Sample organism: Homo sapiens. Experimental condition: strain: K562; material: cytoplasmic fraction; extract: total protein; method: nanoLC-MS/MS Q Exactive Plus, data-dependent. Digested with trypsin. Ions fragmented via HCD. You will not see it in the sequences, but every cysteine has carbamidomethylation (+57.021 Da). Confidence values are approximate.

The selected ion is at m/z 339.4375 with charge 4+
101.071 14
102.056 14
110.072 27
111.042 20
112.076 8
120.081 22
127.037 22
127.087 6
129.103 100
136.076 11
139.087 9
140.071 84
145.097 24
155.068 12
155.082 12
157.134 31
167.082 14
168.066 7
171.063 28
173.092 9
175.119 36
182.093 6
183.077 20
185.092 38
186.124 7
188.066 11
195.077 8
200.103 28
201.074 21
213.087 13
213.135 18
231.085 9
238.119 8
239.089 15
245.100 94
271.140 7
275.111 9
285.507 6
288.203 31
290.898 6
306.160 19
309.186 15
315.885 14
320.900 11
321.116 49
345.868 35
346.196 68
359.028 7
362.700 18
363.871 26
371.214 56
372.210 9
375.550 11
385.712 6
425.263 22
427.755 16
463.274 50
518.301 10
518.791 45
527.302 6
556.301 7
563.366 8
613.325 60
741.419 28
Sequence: ETAQAIKGMHIR
Conf.: 99%
PTMs: none
Chemical formula: C57H99N19O17S
Calculated monoisotopic mass: 1353.7187 Da
Mass error: +1.6 ppm
Explained intensity: 34%
Protein: Large ribosomal subunit protein uL22 (RPL17, P18621)
Location: 31-42
Taxon: Homo sapiens
Fragment annotation: y5 (613.325), y6^2 (371.214), y8^2 (463.274), y9-NH3^2 (518.791), y1 (175.119), y2 (288.203), y6 (741.419), imm H (110.072), y3 (425.263), b7-H2O^2 (362.700), y3^2 (213.135), y7^2 (427.755), y8^3 (309.186), imm Q (101.071), a1 (102.056), b2-H2O (213.087), y10^3 (375.550), int AQA (271.140), y4 (556.301), y9^2 (527.302), y7^3 (285.507)